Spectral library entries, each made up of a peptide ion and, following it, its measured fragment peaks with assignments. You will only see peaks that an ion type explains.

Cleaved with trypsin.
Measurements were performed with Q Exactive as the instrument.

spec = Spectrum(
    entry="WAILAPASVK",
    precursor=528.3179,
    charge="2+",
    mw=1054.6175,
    peak_list={129.1025: (783, "y1-H2O"), 130.0861: (268, "y1-NH3"), 147.1129: (390, "y1"), 159.0916: (1000, "immonium W"), 230.1289: (551, "a2"), 238.1174: (118, "internal PAS-H2O"), 256.1287: (163, "internal PAS"), 258.1234: (598, "b2"), 333.2150: (136, "y3"), 501.3036: (850, "y5"), 572.3375: (350, "y6"), 685.4184: (199, "y7")}
)
Match confidence: near certain

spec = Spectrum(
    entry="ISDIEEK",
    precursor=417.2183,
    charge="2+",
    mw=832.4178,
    peak_list={102.0554: (79, "immonium E"), 129.1030: (705, "y1-H2O"), 130.0868: (342, "y1-NH3"), 147.1133: (456, "y1"), 173.1290: (300, "a2"), 175.0721: (38, "internal SD-CO"), 183.1138: (34, "b2-H2O"), 201.1241: (454, "b2"), 203.0666: (95, "internal SD"), 215.1393: (43, "internal IE-CO"), 229.1187: (158, "internal DI"), 231.0977: (32, "internal EE-CO"), 241.0822: (84, "internal EE-H2O"), 243.1343: (181, "internal IE"), 258.1454: (564, "y2-H2O"), 259.0935: (118, "internal EE"), 276.1566: (507, "y2"), 288.1547: (29, "a3"), 298.1392: (48, "b3-H2O"), 316.1516: (265, "b3"), 372.1755: (76, "internal IEE"), 387.1881: (572, "y3-H2O"), 405.1994: (234, "y3"), 445.1935: (163, "internal SDIE"), 518.2870: (304, "y4"), 633.3063: (171, "y5"), 720.3399: (1000, "y6")}
)
Match confidence: near certain

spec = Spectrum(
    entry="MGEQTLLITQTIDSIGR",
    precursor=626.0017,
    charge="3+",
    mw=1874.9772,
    peak_list={101.0715: (180, "immonium Q"), 102.0555: (59, "immonium E"), 104.0536: (277, "immonium M"), 112.0877: (53, "immonium R-NH3"), 158.0928: (83, "y1-NH3"), 175.1196: (295, "y1"), 187.0715: (91, "internal GE"), 187.1446: (387, "internal TL-CO"), 189.0700: (97, "b2"), 197.1285: (125, "internal TL-H2O"), 199.1802: (198, "internal LL-CO"), 201.1239: (62, "internal SI"), 212.1032: (221, "internal QT-H2O"), 215.1145: (171, "y2-NH3"), 215.1389: (242, "internal TL"), 227.1756: (83, "internal LL"), 230.1142: (336, "internal QT"), 232.1404: (153, "y2"), 258.1094: (52, "internal EQ"), 315.1309: (79, "internal GEQ"), 318.1125: (106, "b3"), 328.2246: (99, "internal TLL"), 343.2001: (65, "internal QTL"), 432.2583: (1000, "y4"), 529.2074: (55, "b5-H2O"), 547.2159: (58, "b5"), 547.2867: (864, "y5"), 642.2864: (61, "b6-H2O"), 660.3806: (419, "y6"), 755.3754: (111, "b7-H2O"), 756.3639: (80, "b7-NH3"), 761.4141: (864, "y7"), 773.3864: (110, "b7"), 871.4664: (57, "y8-H2O"), 872.4467: (111, "y8-NH3"), 889.4723: (151, "y8"), 972.5082: (102, "y9-H2O"), 990.5155: (292, "y9"), 1103.6122: (61, "y10")}
)
Match confidence: near certain

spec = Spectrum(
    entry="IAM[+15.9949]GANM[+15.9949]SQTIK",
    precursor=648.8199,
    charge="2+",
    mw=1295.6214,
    peak_list={129.1024: (966, "y1-H2O"), 130.0864: (345, "y1-NH3"), 147.1129: (972, "y1"), 157.1339: (1000, "a2"), 185.1292: (915, "b2"), 205.0650: (260, "internal M[+15.9949]G"), 219.0811: (390, "internal AM[+15.9949]"), 260.1986: (228, "y2"), 276.0995: (243, "internal AM[+15.9949]G"), 361.2449: (372, "y3"), 390.1447: (286, "internal M[+15.9949]GAN"), 576.3430: (313, "y5"), 837.4097: (352, "y7"), 901.4700: (520, "y9-CH4SO"), 965.4698: (562, "y9")}
)
Match confidence: near certain

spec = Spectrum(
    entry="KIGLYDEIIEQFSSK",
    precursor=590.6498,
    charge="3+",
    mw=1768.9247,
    peak_list={101.0706: (244, "immonium Q"), 102.0555: (514, "immonium E"), 120.0808: (842, "immonium F"), 129.1025: (1000, "y1-H2O"), 130.0861: (332, "y1-NH3"), 136.0759: (812, "immonium Y"), 143.1181: (81, "internal IG-CO"), 147.1130: (513, "y1"), 171.1131: (79, "internal IG"), 214.1917: (57, "a2"), 215.1394: (354, "internal EI-CO"), 216.1344: (32, "y2-H2O"), 224.1768: (49, "b2-H2O"), 234.1446: (482, "y2"), 235.1081: (59, "internal FS"), 240.0971: (243, "internal EQ-H2O"), 243.1339: (99, "internal EI"), 245.0754: (123, "internal DE"), 258.1079: (210, "internal EQ"), 276.1326: (64, "internal QF"), 279.0974: (105, "internal YD"), 321.1769: (556, "y3"), 371.1915: (177, "internal IEQ"), 408.1406: (120, "internal YDE"), 468.2457: (481, "y4"), 575.3524: (88, "b5"), 579.2761: (382, "y5-NH3"), 596.3041: (415, "y5"), 690.3770: (387, "b6"), 707.3353: (327, "y6-H2O"), 725.3459: (912, "y6"), 791.4250: (208, "a7"), 819.4184: (761, "b7"), 838.4266: (658, "y7"), 932.5074: (428, "b8")}
)
Match confidence: near certain